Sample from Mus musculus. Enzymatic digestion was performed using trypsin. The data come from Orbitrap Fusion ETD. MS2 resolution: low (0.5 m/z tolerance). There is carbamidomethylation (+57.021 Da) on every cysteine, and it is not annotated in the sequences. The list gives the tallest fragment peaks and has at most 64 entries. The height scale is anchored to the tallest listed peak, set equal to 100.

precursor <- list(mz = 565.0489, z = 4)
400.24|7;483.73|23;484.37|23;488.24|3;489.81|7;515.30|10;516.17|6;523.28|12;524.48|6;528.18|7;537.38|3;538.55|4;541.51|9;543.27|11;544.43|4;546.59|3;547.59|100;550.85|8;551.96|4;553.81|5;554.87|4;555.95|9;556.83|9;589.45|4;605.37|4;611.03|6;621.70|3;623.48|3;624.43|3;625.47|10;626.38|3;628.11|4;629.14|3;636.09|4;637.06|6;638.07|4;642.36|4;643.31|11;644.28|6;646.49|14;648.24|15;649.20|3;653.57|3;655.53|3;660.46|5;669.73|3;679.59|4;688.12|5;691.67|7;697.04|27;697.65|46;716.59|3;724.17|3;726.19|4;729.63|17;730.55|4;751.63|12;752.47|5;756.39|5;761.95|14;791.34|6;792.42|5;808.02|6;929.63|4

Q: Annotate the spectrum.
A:
mz,ion
400.24,y3
483.73,y8(2+) or y12-H2O(3+)
515.30,y4
541.51,y9(2+)
643.31,y5
644.28,y5 M+1
646.49,b11(2+)
648.24,y16(3+) or a6
697.04,y17(3+)
729.63,y18(3+)
751.63,b13(2+)
756.39,y6

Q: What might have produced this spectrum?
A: APFFRGDQEKDPLLQDKPR [high]

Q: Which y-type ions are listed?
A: y3, y4, y5, y6, y9, y17 and y18.

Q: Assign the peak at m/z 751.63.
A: m/z 751.63 is assigned as b13(2+), that is, the first 13 residues (APFFRGDQEKDPL), charge 2+.

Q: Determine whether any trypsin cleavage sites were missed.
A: Number missed: 2, directly after R5 and K10.

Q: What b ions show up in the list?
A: b11 and b13.